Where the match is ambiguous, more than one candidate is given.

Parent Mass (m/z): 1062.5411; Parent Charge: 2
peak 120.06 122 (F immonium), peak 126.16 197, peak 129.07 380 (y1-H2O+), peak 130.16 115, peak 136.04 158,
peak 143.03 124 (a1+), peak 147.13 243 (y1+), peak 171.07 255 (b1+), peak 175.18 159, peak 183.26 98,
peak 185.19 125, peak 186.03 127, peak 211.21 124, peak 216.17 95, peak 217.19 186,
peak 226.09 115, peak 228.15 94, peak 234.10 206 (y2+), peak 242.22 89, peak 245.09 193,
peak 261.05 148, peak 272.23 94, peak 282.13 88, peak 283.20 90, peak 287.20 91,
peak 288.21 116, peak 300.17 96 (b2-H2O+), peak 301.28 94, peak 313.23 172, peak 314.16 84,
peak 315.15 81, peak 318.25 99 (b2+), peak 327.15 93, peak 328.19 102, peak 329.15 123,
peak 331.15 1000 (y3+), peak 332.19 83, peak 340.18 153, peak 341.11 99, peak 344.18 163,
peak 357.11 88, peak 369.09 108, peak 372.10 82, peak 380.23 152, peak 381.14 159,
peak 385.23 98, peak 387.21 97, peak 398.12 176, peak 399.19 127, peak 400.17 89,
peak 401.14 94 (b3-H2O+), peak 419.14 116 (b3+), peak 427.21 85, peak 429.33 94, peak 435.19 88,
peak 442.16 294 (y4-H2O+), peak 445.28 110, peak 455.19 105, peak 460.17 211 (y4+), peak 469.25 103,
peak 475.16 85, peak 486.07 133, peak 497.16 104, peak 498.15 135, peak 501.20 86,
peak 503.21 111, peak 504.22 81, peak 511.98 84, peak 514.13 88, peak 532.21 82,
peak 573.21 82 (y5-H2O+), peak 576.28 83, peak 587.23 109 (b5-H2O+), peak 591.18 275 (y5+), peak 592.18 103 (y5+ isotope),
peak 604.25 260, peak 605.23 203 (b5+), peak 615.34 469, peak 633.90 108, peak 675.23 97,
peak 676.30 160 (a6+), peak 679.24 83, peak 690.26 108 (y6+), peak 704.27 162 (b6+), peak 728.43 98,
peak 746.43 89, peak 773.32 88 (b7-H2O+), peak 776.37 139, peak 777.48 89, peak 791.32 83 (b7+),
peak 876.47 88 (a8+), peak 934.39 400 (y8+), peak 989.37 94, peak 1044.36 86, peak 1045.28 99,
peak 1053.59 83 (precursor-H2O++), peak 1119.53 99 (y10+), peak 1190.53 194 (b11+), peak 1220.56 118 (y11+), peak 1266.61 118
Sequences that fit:
1. (+42.01)-KFTGEVSLTGQPFVMEPSK - strong, 85%
PTMs: acetylation on the N-terminus; Elemental formula: C96H150N22O30S; Monoisotopic mass: 2123.0609 Da; Explained intensity: 40%

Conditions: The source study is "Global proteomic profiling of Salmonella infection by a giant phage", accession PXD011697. Source species: Salmonella phage SPN3US. The digesting enzyme was trypsin. Data acquired on Orbitrap Fusion Lumos. Fragment m/z values are accurate only to about 0.5.